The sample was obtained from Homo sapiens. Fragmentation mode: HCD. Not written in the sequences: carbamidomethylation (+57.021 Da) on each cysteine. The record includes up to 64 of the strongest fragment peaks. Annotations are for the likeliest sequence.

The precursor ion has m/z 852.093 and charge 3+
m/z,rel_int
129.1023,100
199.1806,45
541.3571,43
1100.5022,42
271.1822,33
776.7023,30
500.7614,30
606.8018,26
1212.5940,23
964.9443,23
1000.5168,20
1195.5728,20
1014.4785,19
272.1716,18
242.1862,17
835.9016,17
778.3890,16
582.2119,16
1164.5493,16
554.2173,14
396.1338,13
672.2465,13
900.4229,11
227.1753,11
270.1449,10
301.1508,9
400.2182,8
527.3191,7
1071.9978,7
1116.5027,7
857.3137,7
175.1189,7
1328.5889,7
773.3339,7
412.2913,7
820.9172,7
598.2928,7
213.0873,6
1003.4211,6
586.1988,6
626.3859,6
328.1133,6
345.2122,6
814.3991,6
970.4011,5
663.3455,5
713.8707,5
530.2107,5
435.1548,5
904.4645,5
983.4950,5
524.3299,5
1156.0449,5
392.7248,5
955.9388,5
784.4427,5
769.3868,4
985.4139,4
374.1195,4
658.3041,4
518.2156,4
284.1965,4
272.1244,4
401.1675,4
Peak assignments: 175.12 [y1], 199.18 [a2], 213.09 [PD internal], 227.18 [b2], 242.19 [LK internal], 271.18 [y4++], 272.12 [GDV internal], 272.17 [y2], 301.15 [KGD internal], 374.12 [EED internal], 392.72 [y6++], 400.22 [KGDV internal], 401.17 [GDVE internal], 412.29 [b4], 500.76 [y8++], 524.33 [y4-NH3], 527.32 [b5], 541.36 [y4], 598.29 [y10-NH3++], 606.80 [y10++], 626.39 [b6], 663.35 [y11++], 672.25 [PDSEQD internal], 713.87 [y12++], 769.39 [y13-H2O++], 776.70 [y20+++], 778.39 [y13++], 784.44 [y6], 814.40 [y21+++], 835.90 [y14++], 900.42 [y15++], 955.94 [y16-H2O++], 964.94 [y16++], 983.50 [y8-NH3], 1000.52 [y8], 1014.48 [y17++], 1072.00 [y18++], 1100.50 [y19++], 1156.04 [y20-NH3++], 1164.55 [y20++], 1195.57 [y10-NH3], 1212.59 [y10]
Likeliest peptide: LLKGDVEEDETIPDSEQDIRPR
Match confidence: 99%
Monoisotopic mass: 2553.2558 Da; Backbone bonds with an ion: 17 of 21; Organism: Homo sapiens; Observed mass: 2553.257 Da